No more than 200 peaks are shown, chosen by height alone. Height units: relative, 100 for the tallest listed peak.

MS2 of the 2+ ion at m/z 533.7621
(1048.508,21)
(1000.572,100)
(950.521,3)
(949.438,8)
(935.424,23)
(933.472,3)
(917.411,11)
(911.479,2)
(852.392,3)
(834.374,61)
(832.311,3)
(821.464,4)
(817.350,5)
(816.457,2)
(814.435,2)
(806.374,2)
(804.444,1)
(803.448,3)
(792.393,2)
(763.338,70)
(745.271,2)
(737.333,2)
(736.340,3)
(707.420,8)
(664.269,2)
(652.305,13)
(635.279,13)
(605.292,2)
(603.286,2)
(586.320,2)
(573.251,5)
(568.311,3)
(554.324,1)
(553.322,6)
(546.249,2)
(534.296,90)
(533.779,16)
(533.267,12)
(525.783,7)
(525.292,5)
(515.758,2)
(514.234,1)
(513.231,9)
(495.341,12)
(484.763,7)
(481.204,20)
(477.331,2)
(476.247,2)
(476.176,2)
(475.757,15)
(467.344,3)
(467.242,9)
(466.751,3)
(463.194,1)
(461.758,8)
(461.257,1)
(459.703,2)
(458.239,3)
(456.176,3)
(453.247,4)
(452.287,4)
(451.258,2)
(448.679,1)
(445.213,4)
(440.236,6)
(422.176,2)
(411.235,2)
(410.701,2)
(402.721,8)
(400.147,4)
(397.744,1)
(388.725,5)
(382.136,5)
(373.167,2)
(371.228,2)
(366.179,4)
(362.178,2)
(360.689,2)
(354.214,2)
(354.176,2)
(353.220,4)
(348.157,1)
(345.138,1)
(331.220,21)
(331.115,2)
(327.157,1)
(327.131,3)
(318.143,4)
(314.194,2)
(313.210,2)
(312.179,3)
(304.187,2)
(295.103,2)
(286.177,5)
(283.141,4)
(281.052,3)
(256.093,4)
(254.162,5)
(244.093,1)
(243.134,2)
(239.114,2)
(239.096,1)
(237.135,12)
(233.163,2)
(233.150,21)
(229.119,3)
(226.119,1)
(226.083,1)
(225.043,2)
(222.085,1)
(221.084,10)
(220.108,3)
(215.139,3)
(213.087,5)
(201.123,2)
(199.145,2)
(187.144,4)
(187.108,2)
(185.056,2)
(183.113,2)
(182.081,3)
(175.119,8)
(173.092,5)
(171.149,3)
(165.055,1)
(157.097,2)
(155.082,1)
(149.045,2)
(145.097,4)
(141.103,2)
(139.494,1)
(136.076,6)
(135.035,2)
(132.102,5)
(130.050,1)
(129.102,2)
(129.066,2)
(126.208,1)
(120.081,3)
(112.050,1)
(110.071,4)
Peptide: VHEDPGQATL
How sure: 99%
Molecular formula: C45H71N13O17; Calculated mass: 1065.5091 Da; Precursor error: +0.5 ppm; Matched intensity: 32%; Bond coverage: 7 of 9; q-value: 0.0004
Explained peaks:
110.071: imm. H
132.102: y1
215.139: y2-18
233.150: y2
237.135: b2
283.141: int PGQ
286.177: y3-18
304.187: y3
318.143: b6(2+)
354.176: int PGQA
366.179: b3
373.167: b7-18(2+)
382.136: int HED
459.703: b9-17(2+)
463.194: b4-18
481.204: b4
568.311: y6-18
586.320: y6
635.279: b6
763.338: b7
817.350: b8-17
834.374: b8
917.411: b9-18
935.424: b9
949.438: y9-18
Probable second peptide in the scan: RPKLPDNEV, charge 2, m/z 534.30; its peaks: b2 254.162, b4 495.341, y5 573.251, b6 707.420, y7 814.435, b7 821.464, y8 911.479

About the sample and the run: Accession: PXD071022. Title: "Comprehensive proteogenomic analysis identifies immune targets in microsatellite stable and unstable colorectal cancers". Sample: Homo sapiens. Recorded for this sample: material: primary tumor tissue (colon); clinical group: colorectal adenocarcinoma; extract: HLA class I peptides (W6/32 immunoprecipitation). The peptides were measured without protease digestion. MS used: Orbitrap Ascend.